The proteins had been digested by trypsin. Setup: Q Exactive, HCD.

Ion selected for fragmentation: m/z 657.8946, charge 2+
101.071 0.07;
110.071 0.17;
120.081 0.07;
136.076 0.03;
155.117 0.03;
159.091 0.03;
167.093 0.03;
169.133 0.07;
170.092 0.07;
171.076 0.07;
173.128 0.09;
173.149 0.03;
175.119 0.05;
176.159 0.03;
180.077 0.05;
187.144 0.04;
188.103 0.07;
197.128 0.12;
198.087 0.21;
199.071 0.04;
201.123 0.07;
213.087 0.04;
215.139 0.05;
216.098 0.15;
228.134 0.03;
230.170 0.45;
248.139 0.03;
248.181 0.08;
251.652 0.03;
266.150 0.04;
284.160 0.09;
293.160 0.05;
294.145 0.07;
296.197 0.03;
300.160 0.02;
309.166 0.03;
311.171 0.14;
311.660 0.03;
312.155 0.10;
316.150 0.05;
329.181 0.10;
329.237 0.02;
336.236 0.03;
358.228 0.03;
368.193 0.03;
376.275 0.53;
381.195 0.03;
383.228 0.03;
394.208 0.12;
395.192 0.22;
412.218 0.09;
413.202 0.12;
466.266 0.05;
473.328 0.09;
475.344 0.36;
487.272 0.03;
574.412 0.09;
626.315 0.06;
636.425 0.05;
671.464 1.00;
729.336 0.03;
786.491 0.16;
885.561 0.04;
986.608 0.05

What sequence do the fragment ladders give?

The precursor's neutral mass is 1313.775 Da, given m/z 657.8946 and charge 2+.

y series, C-terminal residue first, counted from water plus a proton (19.018):
y1 376.275: +357.257 = K(+229.16)
y2 475.344: +99.069 = V
y3 574.412: +99.068 = V
y4 671.464: +97.052 = P
y5 786.491: +115.027 = D
y6 885.561: +99.070 = V
y7 986.608: +101.047 = T
Subtracting the last y ion from MH+: 328.17 = an unassigned stretch

We read the b series from the N-terminus, starting from a proton (1.007):
b2 216.098: +215.091 = possibly N + T, or Q + S
b3 329.181: +113.083 = L/I

Result: <215.091>LTVDPVVK(tmt), incomplete where a mass is shown. Mass does not tell L from I, so L stands for either.

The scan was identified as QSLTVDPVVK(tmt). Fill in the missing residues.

215.091 Da is QS, whose residues add up to 215.091.
Calculated mass 1313.776 Da; observed 1313.775 Da.

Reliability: secure
Peak identities: y4 (671.464) | y1 (376.275) | intact tag (230.170) | y2 (475.344) | b2-H2O (198.087) | y5 (786.491) | b2 (216.098) | b3-H2O (311.171) | b4-NH3 (413.202) | int PV (197.128) | b3 (329.181) | b3-NH3 (312.155) | y3 (574.412) | int SL-CO (173.128) | b4-H2O (412.218) | int SL (201.123) | int PV-CO (169.133) | a2 (188.103) | a1 (101.071) | b6-H2O (626.315) | int LT (215.139) | int TVD (316.150) | y7 (986.608) | b2-NH3 (199.071) | y6 (885.561) | int LT-CO (187.144) | int DP (213.087) | int PVV (296.197)